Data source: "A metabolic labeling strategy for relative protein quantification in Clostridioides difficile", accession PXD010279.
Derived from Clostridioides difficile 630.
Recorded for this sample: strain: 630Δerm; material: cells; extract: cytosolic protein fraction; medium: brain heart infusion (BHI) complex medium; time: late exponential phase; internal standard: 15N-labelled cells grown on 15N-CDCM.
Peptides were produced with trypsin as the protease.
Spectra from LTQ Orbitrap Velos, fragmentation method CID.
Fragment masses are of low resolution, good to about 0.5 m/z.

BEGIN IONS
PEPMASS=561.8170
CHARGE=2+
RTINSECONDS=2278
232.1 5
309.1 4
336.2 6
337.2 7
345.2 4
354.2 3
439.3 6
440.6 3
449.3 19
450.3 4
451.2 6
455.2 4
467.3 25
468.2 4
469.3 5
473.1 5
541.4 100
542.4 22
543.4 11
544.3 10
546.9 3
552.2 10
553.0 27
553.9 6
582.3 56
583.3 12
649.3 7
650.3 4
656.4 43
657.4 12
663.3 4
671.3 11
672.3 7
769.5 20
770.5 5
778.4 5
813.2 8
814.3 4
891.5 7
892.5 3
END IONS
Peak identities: [(232.1, "y_2+"), (345.2, "y_3+"), (541.4, "y_5+"), (656.4, "y_6+"), (769.5, "y_7+"), (354.2, "b_3+"), (467.3, "b_4+"), (582.3, "b_5+"), (778.4, "b_7+"), (891.5, "b_8+"), (336.2, "b_3-H2O+"), (337.2, "b_3-NH3+"), (449.3, "b_4-H2O+"), (439.3, "a_4+"), (553.0, "precursor-H2O++"), (468.2, "b_4+ isotope"), (542.4, "y_5+ isotope"), (583.3, "b_5+ isotope"), (657.4, "y_6+ isotope"), (770.5, "y_7+ isotope"), (892.5, "b_8+ isotope")]
Candidate: (pyro)-QNKIDPVIGR [99%]
Modified residues: cyclisation to pyroglutamate on the N-terminus
Molecular formula: C49H83N15O15
Calculated monoisotopic mass: 1121.6193 Da
Protein match: Class III stress response-related ATPase, AAA+ superfamily (clpC, Q18CA9)
Residues: 181-190
Organism: Clostridioides difficile
Measured neutral mass: 1121.619 Da
Residues whose order the peaks leave open: Q1-K3, P6-V7, G9-R10